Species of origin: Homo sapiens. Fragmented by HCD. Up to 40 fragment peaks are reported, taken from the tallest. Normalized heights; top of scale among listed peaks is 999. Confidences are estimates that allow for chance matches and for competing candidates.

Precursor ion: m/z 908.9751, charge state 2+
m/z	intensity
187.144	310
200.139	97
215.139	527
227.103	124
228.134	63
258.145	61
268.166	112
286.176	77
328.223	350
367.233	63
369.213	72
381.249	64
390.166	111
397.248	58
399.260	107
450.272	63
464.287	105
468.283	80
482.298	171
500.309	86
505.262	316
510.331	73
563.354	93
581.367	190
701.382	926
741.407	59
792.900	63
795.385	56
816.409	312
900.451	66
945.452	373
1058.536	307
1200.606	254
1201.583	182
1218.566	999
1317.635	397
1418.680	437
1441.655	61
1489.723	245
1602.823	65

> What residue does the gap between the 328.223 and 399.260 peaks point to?
Observed difference: 71.037. Matching residue: alanine (A). Residue mass: 71.037.

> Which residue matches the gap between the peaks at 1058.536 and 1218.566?
A difference of 160.030 is observed; it matches cysteine (C) with carbamidomethylation, residue mass 160.031.

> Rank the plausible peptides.
TLLATVC[Carbamidomethyl]LEDPVTQEK
Confidence: confident
Runners-up: none close

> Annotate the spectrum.
187.144 a2, 215.139 b2, 258.145 y2-H2O, 268.166 int LAT-H2O, 286.176 int LAT, 328.223 b3, 381.249 b4-H2O, 399.260 b4, 482.298 b5-H2O, 500.309 b5, 505.262 y4, 581.367 b6-H2O, 701.382 y6, 792.900 y14-H2O²⁺, 816.409 y7, 900.451 p-NH3²⁺, 945.452 y8, 1058.536 y9, 1218.566 y10, 1317.635 y11, 1418.680 y12, 1489.723 y13

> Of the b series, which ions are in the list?
b2, b3, b4 and b5.

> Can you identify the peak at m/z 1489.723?
m/z: 1489.723 | Ion: y13 | Description: the last 13 residues (ATVCLEDPVTQEK), charge 1+

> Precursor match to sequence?
Computed m/z 908.9717, giving +3.8 ppm error.